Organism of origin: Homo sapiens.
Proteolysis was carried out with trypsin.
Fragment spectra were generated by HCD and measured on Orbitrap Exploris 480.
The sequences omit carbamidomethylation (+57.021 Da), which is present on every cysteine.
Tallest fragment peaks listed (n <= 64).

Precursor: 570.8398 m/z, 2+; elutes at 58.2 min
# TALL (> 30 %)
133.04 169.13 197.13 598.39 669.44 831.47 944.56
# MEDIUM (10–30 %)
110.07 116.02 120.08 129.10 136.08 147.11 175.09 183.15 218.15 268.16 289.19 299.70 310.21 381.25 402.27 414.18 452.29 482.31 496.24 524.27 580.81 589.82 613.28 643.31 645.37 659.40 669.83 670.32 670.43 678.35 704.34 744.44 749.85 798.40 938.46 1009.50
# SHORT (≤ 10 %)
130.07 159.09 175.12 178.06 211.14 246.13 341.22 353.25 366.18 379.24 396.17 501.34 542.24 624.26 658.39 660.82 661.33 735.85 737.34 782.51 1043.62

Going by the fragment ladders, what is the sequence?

The 2+ precursor ion, m/z 570.8398, has neutral mass 1139.665 Da.

y series, read from the C-terminus, beginning at water plus a proton (19.018):
y1 175.12: +156.10 = R
y(n) 482.31: +307.19 = a stretch that the mass alone does not identify
y(n) 645.37: +163.06 = Y
y(n) 744.44: +99.07 = V
y(n) 831.47: +87.03 = S
y(n) 944.56: +113.09 = L/I
y(n) 1043.62: +99.06 = V
End of the y ladder to MH+: 97.05 = P

With a proton (1.007) as the starting point, the b ladder from the N-terminus reads:
b2 197.13: +196.12 = a gap that could be P + V
b3 310.21: +113.08 = L/I

What the steps support is PVLSVY(307.19 Da)R; they leave the rest open. L stands for leucine or isoleucine, which have the same mass.

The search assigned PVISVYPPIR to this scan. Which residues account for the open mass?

PPI accounts for the 307.19 gap (calc. 307.190).
Its calculated mass is 1139.670 Da, and the precursor gives 1139.665.

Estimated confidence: secure, 99%
Marked peaks:
imm Y	136.08
a2	169.13
y1	175.12
b2	197.13
b3	310.21
b4-H2O	379.24
y4	482.31
y5	645.37
y6	744.44
y7	831.47
y8	944.56
y9	1043.62